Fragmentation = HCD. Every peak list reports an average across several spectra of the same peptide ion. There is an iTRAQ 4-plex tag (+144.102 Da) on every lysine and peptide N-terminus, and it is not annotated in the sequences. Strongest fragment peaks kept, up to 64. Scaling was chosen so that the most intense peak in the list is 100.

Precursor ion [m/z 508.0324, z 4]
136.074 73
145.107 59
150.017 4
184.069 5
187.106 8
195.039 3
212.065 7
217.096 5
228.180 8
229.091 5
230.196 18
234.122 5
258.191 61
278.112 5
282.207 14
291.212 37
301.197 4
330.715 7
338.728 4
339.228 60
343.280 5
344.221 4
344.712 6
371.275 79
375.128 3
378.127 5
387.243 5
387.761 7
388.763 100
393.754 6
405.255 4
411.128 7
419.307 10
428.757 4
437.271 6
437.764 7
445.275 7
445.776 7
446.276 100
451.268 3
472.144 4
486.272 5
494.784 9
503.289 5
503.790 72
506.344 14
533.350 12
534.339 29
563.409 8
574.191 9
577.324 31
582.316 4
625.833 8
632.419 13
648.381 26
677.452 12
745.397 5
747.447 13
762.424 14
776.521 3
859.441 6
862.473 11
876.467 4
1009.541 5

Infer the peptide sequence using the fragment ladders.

Taking the precursor at m/z 508.0324 with its charge of 4+, we get a neutral mass of 2028.100 Da.

Stepping through the y ions from the C-terminus, beginning from water plus a proton (19.018):
y1 291.212: +272.194 = K(+144.10)
y2 563.409: +272.197 = K(+144.10)
y3 677.452: +114.043 = N
y4 776.521: +99.069 = V
The last y ion falls 1252.59 short of MH+, which corresponds to unidentified residues

The b series is read from the N-terminus and starts from a proton (1.007):
b1 258.191: +257.184 = L/I with the terminal +144.10
b2 371.275: +113.084 = L/I
b3 534.339: +163.064 = Y
b4 648.381: +114.042 = N
b5 762.424: +114.043 = N
b6 876.467: +114.043 = N

b 876.467 plus y 776.521 differs from the neutral mass plus two protons by 377.13 = unidentified residues

Putting the steps together: LLYNNN<gap 377.13>VNKK. This is not a full sequence. Read L as L or I.

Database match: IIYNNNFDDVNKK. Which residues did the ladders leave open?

FDD weighs 377.122, for the gap of 377.13.
Calculated mass 2028.101 Da; observed 2028.100 Da.

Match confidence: firm
Labelled peaks:
- 291.212: y1
- 563.409: y2
- 282.207: y2++
- 677.452: y3
- 339.228: y3++
- 776.521: y4
- 388.763: y4++
- 446.276: y5++
- 503.790: y6++
- 577.324: y7++
- 258.191: b1
- 371.275: b2
- 534.339: b3
- 648.381: b4
- 762.424: b5
- 876.467: b6
- 330.715: y3-NH3++
- 437.271: y5-H2O++
- 437.764: y5-NH3++
- 494.784: y6-H2O++
- 625.833: y8-NH3++
- 745.397: b5-NH3
- 859.441: b6-NH3
- 230.196: a1
- 343.280: a2
- 506.344: a3
- 229.091: internal NN
- 278.112: internal YN
- 378.127: internal FDD
- 387.243: internal NK
- 136.074: Imm-Y
- 145.107: cleaved tag